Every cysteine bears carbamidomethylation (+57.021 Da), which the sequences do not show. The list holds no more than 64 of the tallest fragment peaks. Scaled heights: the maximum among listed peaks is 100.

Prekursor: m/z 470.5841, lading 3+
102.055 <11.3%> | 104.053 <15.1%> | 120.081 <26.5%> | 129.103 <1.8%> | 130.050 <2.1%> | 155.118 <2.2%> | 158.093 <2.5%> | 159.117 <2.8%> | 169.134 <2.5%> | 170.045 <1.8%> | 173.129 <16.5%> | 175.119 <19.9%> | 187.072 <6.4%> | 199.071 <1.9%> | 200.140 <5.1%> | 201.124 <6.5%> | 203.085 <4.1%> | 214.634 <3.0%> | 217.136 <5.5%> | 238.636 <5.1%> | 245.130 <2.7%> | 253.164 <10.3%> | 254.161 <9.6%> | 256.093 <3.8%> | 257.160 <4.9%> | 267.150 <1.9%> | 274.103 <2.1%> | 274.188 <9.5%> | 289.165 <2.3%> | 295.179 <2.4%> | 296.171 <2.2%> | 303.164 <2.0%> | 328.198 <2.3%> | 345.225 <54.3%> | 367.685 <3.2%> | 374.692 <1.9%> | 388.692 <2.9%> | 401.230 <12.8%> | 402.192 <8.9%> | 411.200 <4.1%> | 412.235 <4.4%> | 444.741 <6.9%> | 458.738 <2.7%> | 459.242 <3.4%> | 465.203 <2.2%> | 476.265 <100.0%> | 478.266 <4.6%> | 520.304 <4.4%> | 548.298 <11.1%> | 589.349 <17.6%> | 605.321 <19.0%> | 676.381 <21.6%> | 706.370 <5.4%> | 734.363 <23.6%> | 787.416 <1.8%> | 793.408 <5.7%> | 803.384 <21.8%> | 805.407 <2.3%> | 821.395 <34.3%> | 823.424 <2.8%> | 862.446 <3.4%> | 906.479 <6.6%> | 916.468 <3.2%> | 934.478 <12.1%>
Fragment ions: 175.119 = y1 +R, 274.188 = y2 +V, 345.225 = y3 +A, 476.265 = y4 +M, 238.636 = y4++, 589.349 = y5 +L, 295.179 = y5++, 676.381 = y6 +S, 862.446 = y8 +GE, 254.161 = b2 +RP, 401.230 = b3 +F, 548.298 = b4 +F, 605.321 = b5 +G, 303.164 = b5++, 734.363 = b6 +E, 367.685 = b6++, 821.395 = b7 +S, 411.200 = b7++, 934.478 = b8 +L, 158.093 = y1-NH3, 257.160 = y2-NH3, 328.198 = y3-NH3, 459.242 = y4-NH3, 787.416 = y7-H2O, 803.384 = b7-H2O, 402.192 = b7-H2O++, 916.468 = b8-H2O, 458.738 = b8-H2O++, 520.304 = a4, 706.370 = a6, 906.479 = a8, 173.129 = internal SL-CO, 187.072 = internal GE, 201.124 = internal SL, 203.085 = internal MA, 217.136 = internal PF-CO, 245.130 = internal PF, 256.093 = internal GES-H2O, 274.103 = internal GES, 102.055 = immonium E, 104.053 = immonium M, 120.081 = immonium F
Candidate: RPFFGESLMAVR [99%]
Formula: C64H100N18O16S
Calculated mass: 1408.7285 Da
Precursor error: +1.4 ppm
Observed mass: 1408.730 Da

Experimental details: Species listed for the study: Caenorhabditis briggsae and Pristionchus pacificus. Sample details: material: whole animals (gravid adults); genotype: wild type; treatment: IgG control (rabbit IgG); time: adult; extract: immunoprecipitation. Protease for the digest: trypsin. Instrument: Q Exactive Plus; fragmentation: HCD.